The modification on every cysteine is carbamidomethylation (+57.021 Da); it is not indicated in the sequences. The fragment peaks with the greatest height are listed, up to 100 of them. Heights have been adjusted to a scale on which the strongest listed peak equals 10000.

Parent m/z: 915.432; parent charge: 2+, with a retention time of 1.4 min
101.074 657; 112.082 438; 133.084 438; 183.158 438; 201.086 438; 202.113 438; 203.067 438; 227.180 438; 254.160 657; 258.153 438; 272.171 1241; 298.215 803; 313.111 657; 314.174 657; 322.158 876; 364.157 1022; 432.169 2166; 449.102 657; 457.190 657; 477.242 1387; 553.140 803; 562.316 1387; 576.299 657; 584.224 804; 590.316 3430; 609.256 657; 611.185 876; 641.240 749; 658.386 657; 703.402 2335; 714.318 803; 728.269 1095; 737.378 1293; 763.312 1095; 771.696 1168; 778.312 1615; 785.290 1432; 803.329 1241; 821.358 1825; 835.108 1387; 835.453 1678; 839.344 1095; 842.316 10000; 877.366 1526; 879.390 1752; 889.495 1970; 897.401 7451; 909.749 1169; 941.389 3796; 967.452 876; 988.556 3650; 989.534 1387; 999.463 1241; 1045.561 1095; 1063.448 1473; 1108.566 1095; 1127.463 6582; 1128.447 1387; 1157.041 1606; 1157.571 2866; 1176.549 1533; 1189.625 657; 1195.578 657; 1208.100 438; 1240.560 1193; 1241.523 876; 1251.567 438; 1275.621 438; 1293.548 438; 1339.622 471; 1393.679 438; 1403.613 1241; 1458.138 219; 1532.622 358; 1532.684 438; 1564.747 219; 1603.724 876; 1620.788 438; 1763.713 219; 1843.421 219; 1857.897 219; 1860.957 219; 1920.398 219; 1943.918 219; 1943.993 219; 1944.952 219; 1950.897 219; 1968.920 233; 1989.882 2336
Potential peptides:
* IIAEYIWVGGSGM(+15.99)DM(+15.99)R	99%
Chemical formula: C80H124N20O25S2
Theoretical neutral mass: 1828.8488 Da
Intensity explained: 43%
Bonds covered: 13 of 15
Assignments:
| m/z | ion |
|---|---|
| 842.316 | y8+ |
| 1127.463 | y10+ |
| 941.389 | y9+ |
| 988.556 | b8+ |
| 590.316 | b5+ |
| 703.402 | b6+ |
| 889.495 | b7+ |
| 778.312 | y8-CH4SO+ |
| 1176.549 | y11-CH4SO+ |
| 785.290 | y7+ |
| 1403.613 | y12+ |
| 1240.560 | y11+ |
| 728.269 | y6+ |
| 1045.561 | b9+ |
| 322.158 | y2+ |
| 584.224 | y4+ |
| 298.215 | b3+ |
| 641.240 | y5+ |
| 314.174 | int. IAE |
| 1189.625 | b11+ |
| 1339.622 | y12-CH4SO+ |
| 227.180 | b2+ |
| 1393.679 | b13+ |
| 1532.622 | y13+ |

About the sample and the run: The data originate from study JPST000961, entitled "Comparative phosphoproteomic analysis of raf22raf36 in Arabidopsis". Taxonomy: Arabidopsis thaliana. Proteins were cut into peptides with trypsin. MS/MS acquired on TripleTOF 5600.